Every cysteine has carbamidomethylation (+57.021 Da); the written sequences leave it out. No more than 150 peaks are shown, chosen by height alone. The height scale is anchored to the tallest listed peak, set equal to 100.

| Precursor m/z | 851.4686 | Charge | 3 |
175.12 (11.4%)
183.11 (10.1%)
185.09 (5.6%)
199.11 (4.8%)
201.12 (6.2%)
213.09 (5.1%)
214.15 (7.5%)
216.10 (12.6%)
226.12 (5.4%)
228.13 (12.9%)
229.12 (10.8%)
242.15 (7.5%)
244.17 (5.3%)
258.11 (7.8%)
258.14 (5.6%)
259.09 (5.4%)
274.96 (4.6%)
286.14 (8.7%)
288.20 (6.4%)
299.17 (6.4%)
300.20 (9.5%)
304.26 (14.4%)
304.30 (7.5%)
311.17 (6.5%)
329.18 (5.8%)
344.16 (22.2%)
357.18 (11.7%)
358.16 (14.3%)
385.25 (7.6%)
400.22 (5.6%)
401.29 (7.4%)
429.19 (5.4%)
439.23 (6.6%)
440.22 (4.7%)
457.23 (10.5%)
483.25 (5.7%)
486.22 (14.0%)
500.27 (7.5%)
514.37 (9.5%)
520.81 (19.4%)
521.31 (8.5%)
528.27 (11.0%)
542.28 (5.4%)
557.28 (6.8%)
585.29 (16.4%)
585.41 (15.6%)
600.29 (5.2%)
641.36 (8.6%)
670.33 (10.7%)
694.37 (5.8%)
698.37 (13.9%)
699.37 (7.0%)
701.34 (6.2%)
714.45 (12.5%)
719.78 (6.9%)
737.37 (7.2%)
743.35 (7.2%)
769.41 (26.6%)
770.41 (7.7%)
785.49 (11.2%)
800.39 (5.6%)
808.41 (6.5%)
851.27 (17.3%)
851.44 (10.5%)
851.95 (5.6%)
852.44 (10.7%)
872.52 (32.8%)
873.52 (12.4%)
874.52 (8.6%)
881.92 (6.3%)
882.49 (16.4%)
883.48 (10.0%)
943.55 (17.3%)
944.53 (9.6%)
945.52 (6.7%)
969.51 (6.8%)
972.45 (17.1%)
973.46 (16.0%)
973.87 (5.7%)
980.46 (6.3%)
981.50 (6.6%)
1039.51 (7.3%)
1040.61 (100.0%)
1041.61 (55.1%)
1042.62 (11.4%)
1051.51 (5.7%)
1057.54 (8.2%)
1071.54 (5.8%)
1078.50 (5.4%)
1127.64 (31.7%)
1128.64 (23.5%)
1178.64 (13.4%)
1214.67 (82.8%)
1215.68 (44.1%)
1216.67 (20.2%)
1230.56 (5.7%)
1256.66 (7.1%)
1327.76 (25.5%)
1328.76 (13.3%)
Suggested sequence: GAVEEVLALSQQISSPASAEALLLR - confident
Mods: none; Molecular formula: C111H190N30O38; Theoretical neutral mass: 2551.3857 Da; Intensity explained: 65%; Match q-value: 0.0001; Protein match: MIF4G-like type 2 domain-containing protein (TGGT1_249610, S7WG84); Observed mass: 2551.384 Da; Order not shown by the fragments: G1-V3, S10-Q12
Fragment assignments:
y1 175.12
y2 288.20
y3 401.29
y4 514.37
y5 585.41
y6 714.45
y7 785.49
y8 872.52
y9 943.55
y10 1040.61
y10^2 520.81
y11 1127.64
y12 1214.67
y13 1327.76
b3 228.13
b4 357.18
b5 486.22
b6 585.29
b7 698.37
b8 769.41
b9 882.49
a4 329.18
internal-LS-H2O 183.11
internal-SP 185.09
internal-LS 201.12
internal-QI-CO 214.15
internal-SQ 216.10
internal-VE 229.12
internal-QI 242.15
internal-EE 259.09
internal-SQQ 344.16
internal-VEE 358.16
internal-ALSQ 400.22
y10^2 M+1 521.31
b7 M+1 699.37
b8 M+1 770.41
y8 M+1 873.52
y8 M+2 874.52
b9 M+1 883.48
y10 M+1 1041.61
y10 M+2 1042.62
y11 M+1 1128.64
y12 M+1 1215.68
y13 M+1 1328.76

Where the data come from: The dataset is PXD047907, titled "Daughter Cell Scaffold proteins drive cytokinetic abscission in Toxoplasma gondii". Material from Toxoplasma gondii GT1 was analysed. The sample: material: tachyzoites. Proteins were digested with trypsin. MS instrument: Q Exactive.